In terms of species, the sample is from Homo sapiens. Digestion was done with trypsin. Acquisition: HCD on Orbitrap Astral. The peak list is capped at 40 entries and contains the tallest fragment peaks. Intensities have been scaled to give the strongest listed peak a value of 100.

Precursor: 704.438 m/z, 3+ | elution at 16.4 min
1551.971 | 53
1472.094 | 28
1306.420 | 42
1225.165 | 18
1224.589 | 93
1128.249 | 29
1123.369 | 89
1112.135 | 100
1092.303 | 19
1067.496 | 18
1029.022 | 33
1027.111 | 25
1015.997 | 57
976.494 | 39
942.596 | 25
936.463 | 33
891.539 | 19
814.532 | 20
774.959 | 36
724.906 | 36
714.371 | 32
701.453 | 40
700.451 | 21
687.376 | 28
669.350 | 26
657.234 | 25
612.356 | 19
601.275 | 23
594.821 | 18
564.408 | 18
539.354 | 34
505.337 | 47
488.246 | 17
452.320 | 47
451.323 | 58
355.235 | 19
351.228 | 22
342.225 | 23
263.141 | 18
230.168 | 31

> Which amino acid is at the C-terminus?
Lysine, K.

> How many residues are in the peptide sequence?
Number of residues: 13.

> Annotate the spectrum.
451.32	y_1 +K[+304.2071]
564.41	y_2 +L
505.34	b_2 +[+304.2071]-SI
701.45	b_4 +PV
814.53	b_5 +I
942.60	b_6 +Q

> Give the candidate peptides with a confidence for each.
1. [+304.2071]-SIPVIQIVYETLK[+304.2071]	very strong, 99%